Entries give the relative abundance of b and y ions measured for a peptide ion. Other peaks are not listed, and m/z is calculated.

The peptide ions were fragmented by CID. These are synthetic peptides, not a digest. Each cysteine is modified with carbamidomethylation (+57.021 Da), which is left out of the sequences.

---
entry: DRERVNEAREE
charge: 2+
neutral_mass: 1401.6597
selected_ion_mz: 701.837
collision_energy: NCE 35
moz: [1002.496,899.433,644.324,628.311,563.789,557.279,504.241]
y: [3,3,94,100,21,6,18]
ann: ["y8","b7","y10(2+)","b10(2+)","b9(2+)","b4","y4"]

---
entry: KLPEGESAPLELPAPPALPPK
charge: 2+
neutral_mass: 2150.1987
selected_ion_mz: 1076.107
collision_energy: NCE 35
moz: [1910.027,1812.974,1810.995,1697.911,1683.932,1626.910,1529.821,1497.868,1432.768,1410.836,1361.731,1339.798,1264.678,1242.746,1151.594,1129.662,1022.552,1012.059,1003.054,1000.619,955.517,954.527,909.468,906.001,887.535,849.459,842.469,813.940,812.415,790.482,765.414,741.378,719.445,654.346,622.392,621.876,525.340,468.282,454.302,341.218]
y: [1,4,56,4,8,2,2,14,28,13,2,100,32,3,17,7,6,12,2,41,47,5,1,1,47,2,1,4,30,2,1,4,29,4,3,1,2,2,3,21]
ann: ["y19","y18","b18","b17","y17","y16","b15","y15","b14","y14","b13","y13","b12","y12","b11","y11","b10","y20(2+)","b20(2+)","y10","y19(2+)","b19(2+)","b9","b18(2+)","y9","b17(2+)","y17(2+)","b16(2+)","b8","y8","b15(2+)","b7","y7","b6","y6","y12(2+)","y5","b4","y4","y3"]

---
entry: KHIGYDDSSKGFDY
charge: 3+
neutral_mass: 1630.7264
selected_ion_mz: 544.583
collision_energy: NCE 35
moz: [1033.411,918.384,829.384,803.357,752.323,725.833,716.325,714.357,683.794,668.320,629.293,627.251,599.330,594.786,566.275,517.209,502.228,501.198,459.696,458.712,436.267,415.196,402.182,379.245,357.682,300.169,297.108,266.161,182.081]
y: [3,9,4,14,3,100,29,6,5,17,5,5,6,2,5,3,3,1,2,11,3,14,2,10,17,2,9,4,15]
ann: ["y9","y8","b7","y7","y13(2+)","b13(2+)","y6","b6","y12(2+)","b12(2+)","y5","y11(2+)","b5","b11(2+)","b10(2+)","y9(2+)","b9(2+)","y4","y8(2+)","b8(2+)","b4","b7(2+)","y7(2+)","b3","b6(2+)","b5(2+)","y2","b2","y1"]

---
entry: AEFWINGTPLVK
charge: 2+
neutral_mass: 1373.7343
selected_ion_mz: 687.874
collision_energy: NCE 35
moz: [1228.636,1174.662,1129.568,1027.594,1016.484,919.431,841.514,818.383,761.362,728.430,652.356,647.319,614.387,587.835,557.366,534.235,514.300,456.318,359.265,348.155,246.181,201.087]
y: [24,2,8,2,3,25,7,10,21,88,14,39,60,15,20,8,18,100,3,7,6,2]
ann: ["b11","y10","b10","y9","b9","b8","y8","b7","b6","y7","y11(2+)","b5","y6","y10(2+)","y5","b4","y9(2+)","y4","y3","b3","y2","b2"]

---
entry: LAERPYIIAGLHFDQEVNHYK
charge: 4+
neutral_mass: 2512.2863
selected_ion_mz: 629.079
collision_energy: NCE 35
moz: [1179.543,1084.615,1034.036,1032.474,1027.594,1022.518,977.015,973.992,956.556,927.481,917.448,892.460,862.960,843.472,835.918,800.741,798.930,789.734,789.389,779.376,777.062,743.857,741.417,735.380,734.048,730.388,715.347,689.693,682.014,667.883,660.346,658.805,649.664,618.656,599.353,595.309,590.275,575.642,567.325,561.278,557.614,542.811,532.956,519.920,516.741,514.300,496.241,478.782,477.233,470.272,459.227,447.235,445.591,439.539,422.240,395.198,365.698,330.677,310.176,235.640,185.128]
y: [2,3,2,1,2,1,3,2,6,13,3,4,9,47,52,65,25,7,8,100,51,70,5,8,14,16,11,2,1,3,7,9,3,8,7,4,7,5,7,11,24,6,3,9,4,19,4,18,2,3,7,3,2,2,19,1,4,2,3,2,1]
ann: ["y9","b10","b18(2+)","y8","b9","y17(2+)","b17(2+)","y16(2+)","b8","b16(2+)","y7","y15(2+)","b15(2+)","b7","y14(2+)","y20(3+)","b14(2+)","b20(3+)","y6","y13(2+)","y19(3+)","y12(2+)","b13(2+)","b19(3+)","y18(3+)","b6","y11(2+)","b18(3+)","y17(3+)","b12(2+)","y5","y10(2+)","y16(3+)","b16(3+)","b11(2+)","y15(3+)","y9(2+)","b15(3+)","b5","y4","y14(3+)","b10(2+)","b14(3+)","y13(3+)","y8(2+)","b9(2+)","y12(3+)","b8(2+)","y11(3+)","b4","y7(2+)","y3","b12(3+)","y10(3+)","b7(2+)","y6(2+)","b6(2+)","y5(2+)","y2","b4(2+)","b2"]

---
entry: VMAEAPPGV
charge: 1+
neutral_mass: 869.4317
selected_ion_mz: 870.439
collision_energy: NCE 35
moz: [771.371,753.360,696.339,640.330,599.286,502.233,440.250,369.213,272.160]
y: [8,12,2,11,13,1,8,100,6]
ann: ["y8","b8","b7","y7","b6","b5","y5","y4","y3"]

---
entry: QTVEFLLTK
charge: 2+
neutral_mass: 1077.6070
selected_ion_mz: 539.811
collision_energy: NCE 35
moz: [950.556,932.509,849.508,831.461,750.440,621.397,475.781,474.329,458.225,425.258,375.723,361.245,329.182,311.202,248.160,230.114]
y: [2,2,34,2,64,100,17,81,3,17,1,54,2,3,27,12]
ann: ["y8","b8","y7","b7","y6","y5","y8(2+)","y4","b4","y7(2+)","y6(2+)","y3","b3","y5(2+)","y2","b2"]

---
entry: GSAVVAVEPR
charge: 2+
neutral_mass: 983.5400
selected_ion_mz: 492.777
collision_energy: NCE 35
moz: [840.494,810.436,769.457,713.383,670.388,584.340,571.320,500.283,485.272,464.267,420.751,414.235,401.214,385.232,335.698,315.166,286.164,272.172,216.098,175.119]
y: [5,2,9,38,95,54,100,60,24,10,68,62,81,10,4,34,1,51,8,3]
ann: ["y8","b9","y7","b8","y6","b7","y5","y4","b6","y9(2+)","y8(2+)","b5","y3","y7(2+)","y6(2+)","b4","y5(2+)","y2","b3","y1"]

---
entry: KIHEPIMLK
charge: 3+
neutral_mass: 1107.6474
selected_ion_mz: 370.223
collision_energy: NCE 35
moz: [849.465,730.417,601.374,508.288,504.321,490.784,481.778,434.241,425.236,391.237,379.245,365.712,359.716,303.174,301.191,260.197,254.648,242.186,190.126,147.113]
y: [1,2,45,10,9,31,26,6,11,40,17,3,15,3,100,12,29,5,3,14]
ann: ["b7","y6","y5","b4","y4","y8(2+)","b8(2+)","y7(2+)","b7(2+)","y3","b3","y6(2+)","b6(2+)","b5(2+)","y5(2+)","y2","b4(2+)","b2","b3(2+)","y1"]

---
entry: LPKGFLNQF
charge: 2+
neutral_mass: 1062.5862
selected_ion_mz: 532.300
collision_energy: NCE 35
moz: [950.509,898.515,853.457,770.456,725.362,668.340,656.413,543.329,521.272,475.758,449.761,427.232,408.188,396.261,385.732,339.239,328.710,294.145,211.144,166.086]
y: [18,45,22,44,15,5,55,19,17,89,100,30,22,6,13,22,2,19,10,21]
ann: ["y8","b8","y7","b7","y6","y5","b6","b5","y4","y8(2+)","b8(2+)","y7(2+)","y3","b4","b7(2+)","b3","b6(2+)","y2","b2","y1"]